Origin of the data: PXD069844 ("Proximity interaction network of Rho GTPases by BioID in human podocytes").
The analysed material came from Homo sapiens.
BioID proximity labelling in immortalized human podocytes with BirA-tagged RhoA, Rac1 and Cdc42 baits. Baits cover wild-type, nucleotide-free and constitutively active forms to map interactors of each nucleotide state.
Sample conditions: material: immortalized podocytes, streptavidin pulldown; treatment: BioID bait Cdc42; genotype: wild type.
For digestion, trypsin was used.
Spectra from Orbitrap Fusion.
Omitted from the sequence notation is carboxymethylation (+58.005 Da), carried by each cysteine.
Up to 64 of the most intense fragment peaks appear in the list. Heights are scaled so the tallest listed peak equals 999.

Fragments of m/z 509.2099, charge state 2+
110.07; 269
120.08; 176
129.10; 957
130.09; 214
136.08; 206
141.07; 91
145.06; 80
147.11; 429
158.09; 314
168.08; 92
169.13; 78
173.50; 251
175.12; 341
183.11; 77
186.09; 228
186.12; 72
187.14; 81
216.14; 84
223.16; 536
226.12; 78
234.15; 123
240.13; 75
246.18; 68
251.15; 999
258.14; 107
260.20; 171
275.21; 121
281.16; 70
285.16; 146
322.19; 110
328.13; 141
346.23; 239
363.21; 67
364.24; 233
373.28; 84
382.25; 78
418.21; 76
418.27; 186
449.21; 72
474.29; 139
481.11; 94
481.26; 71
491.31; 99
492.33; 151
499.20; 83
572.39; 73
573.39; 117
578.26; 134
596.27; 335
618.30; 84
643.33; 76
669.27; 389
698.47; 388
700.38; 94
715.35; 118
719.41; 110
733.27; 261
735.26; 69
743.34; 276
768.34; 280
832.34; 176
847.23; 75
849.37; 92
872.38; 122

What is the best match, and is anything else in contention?
NAVSM(+15.99)YCR 95%

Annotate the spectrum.
y5-CH4SO (669.27); y1 (175.12); a2 (158.09); y6-CH4SO (768.34); y5 (733.27); b2 (186.09); Imm-Y (136.08); y6 (832.34); b3 (285.16); b2-H2O (168.08); y3 (499.20)

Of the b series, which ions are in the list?
b2 and b3.